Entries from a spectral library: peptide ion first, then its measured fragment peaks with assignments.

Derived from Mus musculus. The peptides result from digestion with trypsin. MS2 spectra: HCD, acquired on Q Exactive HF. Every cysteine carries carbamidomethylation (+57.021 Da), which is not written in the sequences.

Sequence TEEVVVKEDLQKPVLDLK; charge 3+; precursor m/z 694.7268
(147.113,30) <y1>
(168.065,13)
(171.149,14)
(175.119,14)
(185.092,14)
(201.123,20) <int(EV-28)>
(203.102,82) <a2>
(229.118,16) <int(EV)>
(231.097,89) <b2>
(242.185,14) <y2-18>
(253.093,11)
(260.197,93) <y2>
(328.187,16) <int(EVV)>
(360.140,77) <b3>
(375.222,12) <y3>
(425.239,37) <int(PVLD)>
(459.208,35) <b4>
(488.309,13) <y4>
(558.274,16) <b5>
(616.339,25)
(666.418,12) <y6-18>
(684.428,100) <y6>
(713.413,28) <y12^2>
(744.438,13)
(762.952,34) <y13^2>
(812.503,53)
(812.987,28)
(815.480,11)
(862.020,21) <y15^2>
(911.996,12) <b16^2>
(912.499,15) <b16^2 M+1>
(926.542,32) <y16^2>
(940.562,16)
(1029.511,15) <b9>
(1166.654,12)
(1168.674,19)
(1265.704,12)
(1297.738,22) <y11>
(1364.777,12)
(1425.827,11) <y12>
Assignment confidence: high

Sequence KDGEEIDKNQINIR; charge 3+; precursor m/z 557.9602
(129.102,100)
(147.113,12)
(175.119,36) <y1>
(201.086,10)
(223.156,28)
(226.119,28) <b2-18>
(244.129,16) <b2>
(251.150,30)
(257.124,10)
(288.202,9) <y2>
(302.099,10) <int(DGE)>
(316.114,15) <int(GEE)>
(402.247,30) <y3>
(431.142,13) <int(DGEE)>
(443.266,10) <y7^2>
(500.779,10) <y8^2>
(506.734,10) <b9-17^2>
(515.331,41) <y4>
(522.274,13)
(523.276,16)
(549.304,9)
(552.287,16) <precursor-17^3>
(643.387,46) <y5>
(644.297,9)
(645.302,10)
(672.320,12) <b6>
(714.876,25) <y12^2>
(715.869,25)
(740.403,11) <y6-17>
(744.375,14)
(757.433,51) <y6>
(763.874,12) <y13-17^2>
(772.389,41) <y13^2>
(787.345,21) <b7>
(862.450,11)
(863.451,34)
(885.533,15) <y7>
(886.513,18)
(915.433,9) <b8>
(1000.557,26) <y8>
Assignment confidence: high

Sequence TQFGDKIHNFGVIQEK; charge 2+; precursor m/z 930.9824
(129.102,62) <y1-18>
(131.081,20)
(147.113,26) <y1>
(159.076,21)
(195.077,21)
(230.113,100) <b2>
(240.134,19)
(258.145,29) <y2-18>
(276.155,28) <y2>
(386.203,35) <y3-18>
(387.186,50) <y3-17>
(404.213,44) <y3>
(517.297,55) <y4>
(549.229,18) <b5>
(599.856,66)
(623.301,18) <b11^2>
(672.840,18) <b12^2>
(673.389,31) <y6>
(772.397,27) <b7-18>
(774.442,20)
(790.407,42) <b7>
(816.431,35) <y14^2>
(816.929,39) <y14^2 M+1>
(820.457,31) <y7>
(908.793,25)
(909.115,45)
(909.444,40)
(921.979,18) <precursor-18^2>
(922.477,42) <precursor-17^2>
(927.464,26) <b8>
(934.498,50) <y8>
(1041.509,22) <b9>
(1071.558,92) <y9>
(1184.641,37) <y10>
(1188.583,23) <b10>
(1312.741,21) <y11>
(1344.669,44) <b12>
(1457.760,43) <b13>
(1484.767,23)
(1631.853,26) <y14>
Assignment confidence: high

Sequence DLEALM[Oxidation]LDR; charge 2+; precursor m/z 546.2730
(84.045,7) <imm(E-18)>
(84.081,15)
(86.097,51) <imm(L/I)>
(101.071,5)
(102.055,6) <imm(E)>
(110.071,6)
(120.081,12)
(129.102,29)
(130.087,6)
(136.076,7)
(143.118,38)
(147.113,9)
(159.092,6)
(169.133,5)
(171.076,6)
(171.113,12)
(175.119,18) <y1>
(183.113,7)
(187.144,6)
(189.087,6)
(201.123,100) <a2>
(215.139,5)
(217.082,16)
(229.118,33) <b2>
(288.118,9)
(290.146,6) <y2>
(358.160,11) <b3>
(391.212,6)
(403.231,10) <y3>
(429.200,5) <b4>
(486.267,8) <y4-64>
(550.264,14) <y4>
(599.351,12) <y5-64>
(663.349,16) <y5>
(670.390,22) <y6-64>
(734.384,18) <y6>
(746.425,10)
(799.432,21) <y7-64>
(812.933,5)
(863.428,16) <y7>
Assignment confidence: high

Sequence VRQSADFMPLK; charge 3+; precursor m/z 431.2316
(98.984,18)
(102.055,15)
(104.053,34) <imm(M)>
(120.081,58) <b2-17^2>
(127.087,49)
(129.102,69) <y1-18>
(130.086,22) <y1-17>
(136.076,73)
(147.113,50) <y1>
(175.092,14)
(175.119,64)
(183.149,29)
(197.128,14)
(211.144,22)
(234.144,14)
(235.108,16)
(239.151,14) <b2-17>
(257.659,16)
(260.197,28) <y2>
(270.193,23)
(288.203,19)
(357.249,100) <y3>
(404.189,48)
(416.298,27)
(471.267,30) <b4>
(488.290,23) <y4>
(496.289,19)
(503.272,21)
(507.279,18)
(542.304,19) <b5>
(550.956,16)
(567.252,67)
(611.314,98)
(616.362,17)
(635.352,14) <y5>
(657.328,54) <b6>
(672.442,22)
(750.382,19) <y6>
(760.916,14)
(804.401,25) <b7>
Assignment confidence: high

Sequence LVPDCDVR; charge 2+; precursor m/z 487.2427
(70.066,35) <imm(P)>
(72.081,16) <imm(V)>
(84.081,14)
(86.097,52) <imm(L/I)>
(102.055,7)
(120.081,12)
(129.102,23)
(130.086,8)
(136.076,13)
(147.113,15)
(175.119,12) <y1>
(185.092,6) <int(PD-28)>
(185.165,57) <a2>
(213.087,10) <int(PD)>
(213.160,13) <b2>
(215.139,6)
(227.176,7)
(235.108,100)
(244.092,6)
(260.197,10)
(263.103,76)
(274.188,47) <y2>
(283.176,11)
(297.119,5)
(303.177,7)
(311.209,7)
(320.213,30)
(334.139,8)
(339.239,5)
(355.730,11)
(357.250,28)
(381.166,54) <y6^2>
(416.260,16)
(529.352,7)
(542.366,7)
(549.245,18) <y4>
(639.419,55)
(664.271,18) <y5>
(710.454,11)
(761.325,31) <y6>
Assignment confidence: high